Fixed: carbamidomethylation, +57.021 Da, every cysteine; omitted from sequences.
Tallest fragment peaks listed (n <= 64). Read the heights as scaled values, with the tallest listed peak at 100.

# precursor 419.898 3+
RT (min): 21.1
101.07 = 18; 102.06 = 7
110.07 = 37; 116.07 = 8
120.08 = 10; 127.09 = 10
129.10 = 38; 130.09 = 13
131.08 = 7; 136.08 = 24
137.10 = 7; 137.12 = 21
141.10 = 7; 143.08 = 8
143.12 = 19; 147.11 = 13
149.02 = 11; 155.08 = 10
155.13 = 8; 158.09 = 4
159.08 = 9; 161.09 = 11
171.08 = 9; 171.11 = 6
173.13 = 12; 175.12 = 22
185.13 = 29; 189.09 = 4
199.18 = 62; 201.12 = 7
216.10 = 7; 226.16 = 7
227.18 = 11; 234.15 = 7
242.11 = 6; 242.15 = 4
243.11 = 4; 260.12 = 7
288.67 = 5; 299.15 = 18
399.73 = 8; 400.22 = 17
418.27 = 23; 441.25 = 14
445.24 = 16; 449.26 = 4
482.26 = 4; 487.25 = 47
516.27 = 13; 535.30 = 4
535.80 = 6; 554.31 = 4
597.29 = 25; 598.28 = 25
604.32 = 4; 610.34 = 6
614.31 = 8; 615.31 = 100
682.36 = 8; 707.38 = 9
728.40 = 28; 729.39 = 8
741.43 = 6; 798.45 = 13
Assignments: y1-H2O at 129.10, y5 at 445.24, y9 at 798.45, y1 at 147.11, y1-NH3 at 130.09, y6 at 516.27, a2 at 161.09, b2-H2O at 171.08, y9++ at 399.73, b7 at 614.31, b3 at 260.12, y3++ at 131.08, y8 at 741.43, b3-H2O at 242.11, y10++ at 449.26, b2 at 189.09, y12++ at 535.30
Candidate: TSATVGPKAPSGGK (confident, 99%)
Modified residues: none
Calculated mass: 1256.6725 Da
Explained intensity: 20%
Order not shown by the fragments: T1-S2, P10-S11

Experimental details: The material is from Homo sapiens. Sample conditions: material: breast tumour tissue (FFPE) spiked with super-SILAC mix. Proteolysis: trypsin. Fragmentation technique: HCD.